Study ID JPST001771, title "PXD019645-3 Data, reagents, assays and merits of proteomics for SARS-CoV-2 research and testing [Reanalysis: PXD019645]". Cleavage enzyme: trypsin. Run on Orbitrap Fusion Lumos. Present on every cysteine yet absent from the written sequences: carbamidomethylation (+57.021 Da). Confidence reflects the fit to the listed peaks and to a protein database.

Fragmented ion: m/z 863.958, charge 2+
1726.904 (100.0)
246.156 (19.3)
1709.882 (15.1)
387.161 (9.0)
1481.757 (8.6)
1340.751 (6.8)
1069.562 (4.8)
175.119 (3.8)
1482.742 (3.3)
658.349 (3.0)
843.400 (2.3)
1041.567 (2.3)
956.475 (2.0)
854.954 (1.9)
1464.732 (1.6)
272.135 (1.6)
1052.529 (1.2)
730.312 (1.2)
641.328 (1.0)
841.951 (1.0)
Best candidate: RDDGTGQLLLPLSDAR (almost certain)
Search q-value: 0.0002
Precursor neutral mass: 1725.901 Da
Residues whose order the peaks leave open: R1-D2, G4-Q7, P11-D14
What each peak is:
| m/z | ion |
|---|---|
| 175.119 | y1+ |
| 246.156 | y2+ |
| 658.349 | y6+ |
| 1340.751 | y13+ |
| 272.135 | b2+ |
| 387.161 | b3+ |
| 730.312 | b7+ |
| 843.400 | b8+ |
| 956.475 | b9+ |
| 1069.562 | b10+ |
| 1481.757 | b14+ |
| 641.328 | y6-NH3+ |
| 1052.529 | b10-NH3+ |
| 1464.732 | b14-NH3+ |
| 1041.567 | a10+ |
| 854.954 | parent-H2O++ |
| 1726.904 | parent+ |